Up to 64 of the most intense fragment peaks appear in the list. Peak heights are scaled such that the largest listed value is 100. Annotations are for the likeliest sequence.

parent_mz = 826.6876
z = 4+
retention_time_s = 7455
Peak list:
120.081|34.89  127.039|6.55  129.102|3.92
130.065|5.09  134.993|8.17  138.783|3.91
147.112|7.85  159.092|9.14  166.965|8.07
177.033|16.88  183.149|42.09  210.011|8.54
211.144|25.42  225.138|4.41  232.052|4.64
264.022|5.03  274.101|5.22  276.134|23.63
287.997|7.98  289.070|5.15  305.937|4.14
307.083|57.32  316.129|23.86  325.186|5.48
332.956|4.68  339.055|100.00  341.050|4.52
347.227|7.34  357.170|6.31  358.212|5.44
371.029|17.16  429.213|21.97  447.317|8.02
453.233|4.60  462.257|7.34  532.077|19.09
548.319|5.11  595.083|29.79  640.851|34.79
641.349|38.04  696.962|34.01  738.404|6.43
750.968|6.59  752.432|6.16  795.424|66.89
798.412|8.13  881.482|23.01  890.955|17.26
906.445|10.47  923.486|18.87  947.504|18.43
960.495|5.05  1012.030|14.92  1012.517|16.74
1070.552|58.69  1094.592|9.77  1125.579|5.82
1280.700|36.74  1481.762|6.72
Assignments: 147.11 -> y1+, 347.23 -> y3+, 462.26 -> y4+, 738.40 -> y6+, 795.42 -> y7+, 923.49 -> y8+, 1070.55 -> y9+, 1280.70 -> y11+, 640.85 -> y11++, 316.13 -> b2+, 429.21 -> b3+, 798.41 -> b6+, 890.96 -> b15++, 947.50 -> b16++, 1012.03 -> b17++, 129.10 -> y1-H2O+, 906.45 -> y8-NH3+, 453.23 -> y8-H2O++, 183.15 -> int. PI-CO, 211.14 -> int. PI, 276.13 -> int. FQ, 325.19 -> int. PIN, 358.21 -> int. PIF, 120.08 -> imm. F, 159.09 -> imm. W, 641.35 -> y11++ 13C
Call: WELLQQMNVGTRPINLEPIFQGYIDSLK at M+1
Certainty: probable, 90%
PTMs: none | Molecular formula: C151H236N38O43S | Theoretical neutral mass: 3301.7169 Da | Explained intensity: 55% | Cleavages seen: 13 of 27 | Source protein: Keratin, type II cytoskeletal 2 epidermal (KRT2, P35908) | Protein positions: 210-237 | Taxon: Homo sapiens | Order not fixed by the main ion series: W1-E2, L4-Q6, M7-N15, P18-I19, Y23-I24, S26-L27

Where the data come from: Species of origin: Homo sapiens. Experimental condition: strain: HEK293; material: cells; method: affinity purification LC-MS/MS, Q Exactive. The enzyme used for digestion was trypsin. Acquired with HCD fragmentation.